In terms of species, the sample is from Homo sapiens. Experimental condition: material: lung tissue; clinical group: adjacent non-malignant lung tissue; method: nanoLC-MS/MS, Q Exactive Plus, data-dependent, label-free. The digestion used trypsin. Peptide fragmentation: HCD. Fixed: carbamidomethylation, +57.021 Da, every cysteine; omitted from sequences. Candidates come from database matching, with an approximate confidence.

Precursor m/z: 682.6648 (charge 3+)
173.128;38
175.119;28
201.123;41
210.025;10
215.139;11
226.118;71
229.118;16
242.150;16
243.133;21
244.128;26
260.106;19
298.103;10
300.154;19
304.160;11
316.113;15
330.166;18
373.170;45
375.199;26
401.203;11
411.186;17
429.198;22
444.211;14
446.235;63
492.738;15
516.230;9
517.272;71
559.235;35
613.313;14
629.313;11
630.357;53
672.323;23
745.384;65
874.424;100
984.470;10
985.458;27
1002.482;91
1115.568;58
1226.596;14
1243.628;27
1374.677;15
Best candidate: [Carbamyl]-SLEADLMQLQEDLAAAER, probability 0.99
Chemical formula: C84H140N24O33S
Theoretical neutral mass: 2044.9735 Da
Cleavages seen: 16 of 17
Organism: Homo sapiens
Matched peaks: {"175.119": "y1", "201.123": "int. DL-CO", "215.139": "int. LE-CO", "226.118": "b2-H2O", "229.118": "int. DL", "242.150": "int. QL", "243.133": "int. LE", "244.128": "b2", "260.106": "int. MQ", "298.103": "int. EAD-H2O", "300.154": "int. ADL", "304.160": "y2", "316.113": "int. EAD", "373.170": "b3", "375.199": "y3", "429.198": "y8-NH3++", "444.211": "b4", "446.235": "y4", "492.738": "y9-H2O++", "517.272": "y5", "559.235": "b5", "613.313": "y11-H2O++", "630.357": "y6", "672.323": "b6", "745.384": "y7", "874.424": "y8", "984.470": "y9-H2O", "985.458": "y9-NH3", "1002.482": "y9", "1115.568": "y10", "1226.596": "y11-NH3", "1243.628": "y11", "1374.677": "y12"}